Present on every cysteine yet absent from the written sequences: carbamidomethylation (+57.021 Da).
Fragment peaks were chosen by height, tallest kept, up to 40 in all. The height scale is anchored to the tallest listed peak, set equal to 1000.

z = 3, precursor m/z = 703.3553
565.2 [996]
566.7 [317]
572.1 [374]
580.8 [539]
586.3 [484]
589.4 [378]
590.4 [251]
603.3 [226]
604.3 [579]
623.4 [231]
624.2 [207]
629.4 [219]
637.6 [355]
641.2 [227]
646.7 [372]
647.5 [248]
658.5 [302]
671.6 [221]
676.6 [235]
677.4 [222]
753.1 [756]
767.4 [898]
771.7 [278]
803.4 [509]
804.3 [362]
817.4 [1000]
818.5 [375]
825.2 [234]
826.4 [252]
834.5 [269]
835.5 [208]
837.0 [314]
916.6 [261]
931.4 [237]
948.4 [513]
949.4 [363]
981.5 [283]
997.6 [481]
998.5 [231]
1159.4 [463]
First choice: LTLHGLAQYYMNVT[Formyl]EAQK, probability 0.30
Measured neutral mass: 2107.044 Da
What each peak is:
580.8 → b10++
604.3 → y5
637.6 → y10++ or b11-H2O++
646.7 → b11++
753.1 → b13++
817.4 → y7
818.5 → y7 13C
834.5 → b8
931.4 → y8-NH3
948.4 → y8
949.4 → y8 13C
981.5 → b17++
997.6 → b9
998.5 → b9 13C

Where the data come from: This sample is of Trypanosoma cruzi Dm28c origin. Conditions of this sample: strain: Dm28c; treatment: pull-down bait TcSub2. The enzyme used for digestion was trypsin. Recorded on LTQ Orbitrap XL ETD. Expect fragment mass errors of up to 0.5 m/z.